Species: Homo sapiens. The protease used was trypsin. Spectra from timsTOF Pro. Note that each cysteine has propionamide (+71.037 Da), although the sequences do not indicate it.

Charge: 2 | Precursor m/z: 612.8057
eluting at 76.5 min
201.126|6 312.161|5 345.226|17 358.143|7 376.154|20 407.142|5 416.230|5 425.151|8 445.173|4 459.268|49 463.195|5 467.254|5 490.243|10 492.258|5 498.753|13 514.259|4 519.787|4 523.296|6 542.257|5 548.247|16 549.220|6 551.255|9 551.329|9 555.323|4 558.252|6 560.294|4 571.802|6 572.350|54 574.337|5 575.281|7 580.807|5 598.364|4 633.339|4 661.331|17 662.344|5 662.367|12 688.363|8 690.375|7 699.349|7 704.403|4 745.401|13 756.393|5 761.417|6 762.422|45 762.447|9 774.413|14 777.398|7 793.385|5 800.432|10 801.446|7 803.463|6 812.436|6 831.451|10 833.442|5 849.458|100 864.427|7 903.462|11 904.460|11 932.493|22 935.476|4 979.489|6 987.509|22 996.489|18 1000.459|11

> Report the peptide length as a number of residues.
10 amino acid residues.

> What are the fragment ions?
345.23 = y3; 459.27 = y4; 572.35 = y5; 762.42 = y6; 849.46 = y7; 996.49 = y8; 498.75 = y8 2+; 376.15 = b3; 555.32 = y5-NH3; 745.40 = y6-NH3; 831.45 = y7-H2O; 416.23 = y7-H2O 2+; 932.49 = y8-CH4SO; 490.24 = y8-NH3 2+; 358.14 = b3-H2O; 445.17 = b4-H2O; 201.13 = a2; 580.81 = parent-CH4SO 2+; 407.14 = internal M(ox)SW(kyn)-H2O; 425.15 = internal M(ox)SW(kyn)

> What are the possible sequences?
DLM(ox)SW(kyn)INGIR (prob. 90%)

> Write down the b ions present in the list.
b3.

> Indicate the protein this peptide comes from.
Spectrin alpha chain, non-erythrocytic 1 (SPTAN1, Q13813), residues 1350 to 1359.